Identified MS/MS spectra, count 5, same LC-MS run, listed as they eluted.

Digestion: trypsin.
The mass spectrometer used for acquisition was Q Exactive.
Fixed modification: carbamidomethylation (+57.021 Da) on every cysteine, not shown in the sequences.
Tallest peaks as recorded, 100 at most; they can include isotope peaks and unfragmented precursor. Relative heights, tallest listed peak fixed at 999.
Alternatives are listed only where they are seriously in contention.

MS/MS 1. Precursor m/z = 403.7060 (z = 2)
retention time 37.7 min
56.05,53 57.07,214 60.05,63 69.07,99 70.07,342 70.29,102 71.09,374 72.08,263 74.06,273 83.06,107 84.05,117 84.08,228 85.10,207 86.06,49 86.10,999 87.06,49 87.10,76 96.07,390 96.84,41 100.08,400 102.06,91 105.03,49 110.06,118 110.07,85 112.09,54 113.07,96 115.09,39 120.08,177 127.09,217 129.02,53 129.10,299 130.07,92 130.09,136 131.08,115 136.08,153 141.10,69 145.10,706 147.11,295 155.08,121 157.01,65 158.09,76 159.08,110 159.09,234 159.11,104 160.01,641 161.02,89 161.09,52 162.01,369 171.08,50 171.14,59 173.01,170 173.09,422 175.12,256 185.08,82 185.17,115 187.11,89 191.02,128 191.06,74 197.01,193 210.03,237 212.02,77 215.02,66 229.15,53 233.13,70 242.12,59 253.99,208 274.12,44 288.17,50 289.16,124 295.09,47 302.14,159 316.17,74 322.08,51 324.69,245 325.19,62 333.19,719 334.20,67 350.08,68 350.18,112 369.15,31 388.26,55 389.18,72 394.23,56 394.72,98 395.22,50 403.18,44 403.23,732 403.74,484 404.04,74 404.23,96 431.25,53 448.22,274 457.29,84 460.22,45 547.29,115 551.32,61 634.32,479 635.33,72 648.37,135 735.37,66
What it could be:
#1 ATSVDWK (prob. 0.99)
Ion assignments: 147.11 = y1, 333.19 = y2, 448.22 = y3, 547.29 = y4, 634.32 = y5, 735.37 = y6, 173.09 = b2, 129.10 = y1-H2O, 130.09 = y1-NH3, 316.17 = y2-NH3, 155.08 = b2-H2O, 242.12 = b3-H2O, 145.10 = a2, 60.05 = immonium S, 72.08 = immonium V, 74.06 = immonium T, 84.08 = immonium K-NH3, 159.09 = immonium W, 334.20 = y2 M+1, 635.33 = y5 M+1

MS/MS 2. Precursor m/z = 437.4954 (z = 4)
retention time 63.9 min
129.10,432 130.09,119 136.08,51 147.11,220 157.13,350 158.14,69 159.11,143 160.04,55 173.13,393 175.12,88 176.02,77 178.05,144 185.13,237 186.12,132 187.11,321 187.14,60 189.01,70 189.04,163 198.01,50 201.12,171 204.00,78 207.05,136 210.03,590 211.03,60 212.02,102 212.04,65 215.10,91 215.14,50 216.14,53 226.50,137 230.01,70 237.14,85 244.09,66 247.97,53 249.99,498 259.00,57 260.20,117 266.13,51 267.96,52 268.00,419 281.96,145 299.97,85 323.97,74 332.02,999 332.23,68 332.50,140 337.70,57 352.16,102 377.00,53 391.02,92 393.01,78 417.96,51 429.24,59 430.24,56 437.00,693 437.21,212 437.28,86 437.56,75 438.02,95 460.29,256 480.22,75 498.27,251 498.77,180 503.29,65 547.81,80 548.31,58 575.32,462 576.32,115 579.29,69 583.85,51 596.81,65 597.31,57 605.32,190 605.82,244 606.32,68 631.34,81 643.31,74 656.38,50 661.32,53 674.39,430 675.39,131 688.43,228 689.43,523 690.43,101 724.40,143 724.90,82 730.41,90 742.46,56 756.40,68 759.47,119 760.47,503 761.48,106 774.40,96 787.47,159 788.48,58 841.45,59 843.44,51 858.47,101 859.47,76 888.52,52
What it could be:
#1 VSISKENTTIVDGAGKK (prob. 0.99)
Ion assignments: 147.11 = y1, 332.23 = y3, 460.29 = y5, 575.32 = y6, 674.39 = y7, 337.70 = y7^2+, 787.47 = y8, 888.52 = y9, 724.40 = y14^2+, 187.11 = b2, 129.10 = y1-H2O, 130.09 = y1-NH3, 656.38 = y7-H2O, 841.45 = b8-H2O, 159.11 = a2, 576.32 = y6 M+1, 675.39 = y7 M+1, 724.90 = y14^2+ M+1, 788.48 = y8 M+1
Another precursor seems to contribute: VDVHQVQDQLK/3 at m/z 436.90, with 215.10 = b2, 260.20 = y2, 503.29 = y4, 579.29 = b5, 631.34 = y5, 730.41 = y6, 858.47 = y7

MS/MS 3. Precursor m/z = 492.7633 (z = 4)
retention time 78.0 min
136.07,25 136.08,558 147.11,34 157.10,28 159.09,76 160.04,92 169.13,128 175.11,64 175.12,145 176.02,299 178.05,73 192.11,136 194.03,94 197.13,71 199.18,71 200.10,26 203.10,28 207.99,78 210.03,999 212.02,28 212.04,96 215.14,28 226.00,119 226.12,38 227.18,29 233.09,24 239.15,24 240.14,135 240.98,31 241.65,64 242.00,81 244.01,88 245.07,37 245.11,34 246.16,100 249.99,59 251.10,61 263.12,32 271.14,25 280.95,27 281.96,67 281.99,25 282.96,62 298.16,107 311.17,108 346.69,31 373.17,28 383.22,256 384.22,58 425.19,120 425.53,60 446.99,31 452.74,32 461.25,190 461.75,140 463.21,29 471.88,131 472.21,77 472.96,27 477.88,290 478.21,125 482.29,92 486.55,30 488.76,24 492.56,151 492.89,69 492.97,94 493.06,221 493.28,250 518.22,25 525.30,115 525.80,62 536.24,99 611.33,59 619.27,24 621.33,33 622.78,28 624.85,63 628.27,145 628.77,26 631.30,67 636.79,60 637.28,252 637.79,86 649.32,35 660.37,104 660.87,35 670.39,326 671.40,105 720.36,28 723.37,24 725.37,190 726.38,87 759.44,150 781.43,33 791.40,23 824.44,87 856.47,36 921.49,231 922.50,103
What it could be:
#1 YDKEIAAQKPVNEVHAR (prob. 0.99)
Ion assignments: 175.12 = y1, 246.16 = y2, 383.22 = y3, 192.11 = y3^2+, 482.29 = y4, 241.65 = y4^2+, 611.33 = y5, 725.37 = y6, 824.44 = y7, 921.49 = y8, 461.25 = y8^2+, 525.30 = y9^2+, 624.85 = y11^2+, 660.37 = y12^2+, 781.43 = y14^2+, 536.24 = b4, 649.32 = b5, 720.36 = b6, 791.40 = b7, 452.74 = y8-NH3^2+, 518.22 = b4-H2O, 251.10 = a2, 621.33 = a5, 271.14 = int. AAQ, 373.17 = int. DKE, 136.08 = immonium Y, 384.22 = y3 M+1, 461.75 = y8^2+ M+1, 525.80 = y9^2+ M+1, 660.87 = y12^2+ M+1, 726.38 = y6 M+1, 922.50 = y8 M+1

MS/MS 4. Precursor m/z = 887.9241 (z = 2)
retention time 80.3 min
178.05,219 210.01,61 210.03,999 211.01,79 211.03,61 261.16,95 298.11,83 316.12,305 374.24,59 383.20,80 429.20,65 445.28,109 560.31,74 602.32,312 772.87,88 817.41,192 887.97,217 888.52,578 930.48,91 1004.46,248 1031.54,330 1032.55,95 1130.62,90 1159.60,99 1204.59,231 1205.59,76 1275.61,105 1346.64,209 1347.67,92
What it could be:
#1 EDAIAATVDDTAPETAGK (prob. 0.90)
Ion assignments: 602.32 = y6, 1004.46 = y10, 1204.59 = y12, 1275.61 = y13, 1346.64 = y14, 316.12 = b3, 429.20 = b4, 298.11 = b3-H2O, 1205.59 = y12 M+1

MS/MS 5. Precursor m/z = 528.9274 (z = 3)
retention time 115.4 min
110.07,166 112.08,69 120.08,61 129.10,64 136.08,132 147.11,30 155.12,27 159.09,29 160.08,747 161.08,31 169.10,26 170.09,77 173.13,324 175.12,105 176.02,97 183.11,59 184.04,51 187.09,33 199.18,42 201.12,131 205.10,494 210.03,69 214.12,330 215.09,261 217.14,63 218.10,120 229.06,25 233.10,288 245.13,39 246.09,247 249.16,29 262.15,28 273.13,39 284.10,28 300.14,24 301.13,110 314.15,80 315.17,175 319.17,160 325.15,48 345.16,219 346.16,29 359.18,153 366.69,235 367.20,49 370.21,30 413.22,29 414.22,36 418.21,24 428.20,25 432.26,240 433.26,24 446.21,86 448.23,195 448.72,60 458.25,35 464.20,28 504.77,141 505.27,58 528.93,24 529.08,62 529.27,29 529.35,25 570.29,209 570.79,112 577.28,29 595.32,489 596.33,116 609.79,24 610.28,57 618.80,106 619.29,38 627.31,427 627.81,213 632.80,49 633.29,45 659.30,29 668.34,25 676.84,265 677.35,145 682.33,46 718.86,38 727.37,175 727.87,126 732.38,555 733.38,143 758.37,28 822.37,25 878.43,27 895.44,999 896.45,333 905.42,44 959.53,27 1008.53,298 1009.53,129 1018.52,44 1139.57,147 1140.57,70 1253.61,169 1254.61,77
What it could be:
#1 MTVNMIYHYLGSR (prob. 0.99)
Ion assignments: 175.12 = y1, 262.15 = y2, 319.17 = y3, 432.26 = y4, 595.32 = y5, 732.38 = y6, 366.69 = y6^2+, 895.44 = y7, 448.23 = y7^2+, 1008.53 = y8, 504.77 = y8^2+, 1139.57 = y9, 570.29 = y9^2+, 1253.61 = y10, 627.31 = y10^2+, 676.84 = y11^2+, 727.37 = y12^2+, 233.10 = b2, 446.21 = b4, 618.80 = y10-NH3^2+, 668.34 = y11-NH3^2+, 718.86 = y12-NH3^2+, 215.09 = b2-H2O, 314.15 = b3-H2O, 428.20 = b4-H2O, 205.10 = a2, 418.21 = a4, 528.93 = parent^3+, 173.13 = int. TV-CO, 183.11 = int. TV-H2O, 201.12 = int. TV, 214.12 = int. VN, 217.14 = int. MI-CO, 218.10 = int. NM-CO, 245.13 = int. MI, 246.09 = int. NM, 273.13 = int. YH-CO, 301.13 = int. YH, 315.17 = int. TVN, 345.16 = int. VNM, 359.18 = int. NMI, 414.22 = int. IYH, 458.25 = int. VNMI, 464.20 = int. YHY, 577.28 = int. IYHY, 110.07 = immonium H, 136.08 = immonium Y, 346.16 = int. VNM M+1, 367.20 = y6^2+ M+1, 433.26 = y4 M+1, 448.72 = y7^2+ M+1, 505.27 = y8^2+ M+1, 529.27 = parent^3+ M+1, 570.79 = y9^2+ M+1, 596.33 = y5 M+1, 627.81 = y10^2+ M+1, 677.35 = y11^2+ M+1, 727.87 = y12^2+ M+1, 733.38 = y6 M+1, 896.45 = y7 M+1, 1009.53 = y8 M+1, 1140.57 = y9 M+1, 1254.61 = y10 M+1